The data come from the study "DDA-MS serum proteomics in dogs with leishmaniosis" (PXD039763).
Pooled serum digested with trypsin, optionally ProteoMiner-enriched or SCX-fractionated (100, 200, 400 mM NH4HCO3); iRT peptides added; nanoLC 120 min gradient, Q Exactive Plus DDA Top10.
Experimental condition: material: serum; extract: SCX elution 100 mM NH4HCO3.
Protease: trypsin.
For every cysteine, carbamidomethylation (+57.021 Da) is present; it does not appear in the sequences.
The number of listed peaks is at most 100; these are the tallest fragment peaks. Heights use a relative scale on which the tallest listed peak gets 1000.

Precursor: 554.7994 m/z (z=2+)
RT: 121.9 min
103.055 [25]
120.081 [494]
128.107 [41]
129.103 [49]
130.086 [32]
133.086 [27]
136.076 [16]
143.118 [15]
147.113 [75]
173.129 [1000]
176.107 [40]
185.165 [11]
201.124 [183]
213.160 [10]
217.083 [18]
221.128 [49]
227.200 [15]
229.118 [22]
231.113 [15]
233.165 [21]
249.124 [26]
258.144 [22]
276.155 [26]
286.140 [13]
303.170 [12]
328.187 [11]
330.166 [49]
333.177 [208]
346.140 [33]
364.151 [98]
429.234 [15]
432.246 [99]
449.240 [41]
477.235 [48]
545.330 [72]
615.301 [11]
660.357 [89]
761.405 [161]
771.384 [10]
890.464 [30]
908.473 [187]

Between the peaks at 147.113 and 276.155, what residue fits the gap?
The gap equals 129.042 and corresponds to glutamate (E), which has a residue mass of 129.043.

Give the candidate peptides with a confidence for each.
SLFTDLVGEK
How sure: very high, 99%
Not ruled out: nothing close

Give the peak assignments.
Imm-F (120.081) | y1-H2O (129.103) | y1-NH3 (130.086) | y1 (147.113) | a2 (173.129) | int. LV-CO (185.165) | b2 (201.124) | int. LV (213.160) | int. TD (217.083) | int. FT-CO (221.128) | int. DL (229.118) | int. FT-H2O (231.113) | int. FT (249.124) | y2-H2O (258.144) | y2 (276.155) | int. VGE (286.140) | int. DLV (328.187) | int. TDL (330.166) | y3 (333.177) | int. FTD-H2O (346.140) | int. FTD (364.151) | int. TDLV (429.234) | y4 (432.246) | b4 (449.240) | int. LFTD (477.235) | y5 (545.330) | y6 (660.357) | y7 (761.405) | y8-H2O (890.464) | y8 (908.473)

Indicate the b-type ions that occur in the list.
b2 and b4.

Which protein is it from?
Alpha-2-macroglobulin (A2M, A0A8C0PDB0), residues 72 to 81.

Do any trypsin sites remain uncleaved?
It has none.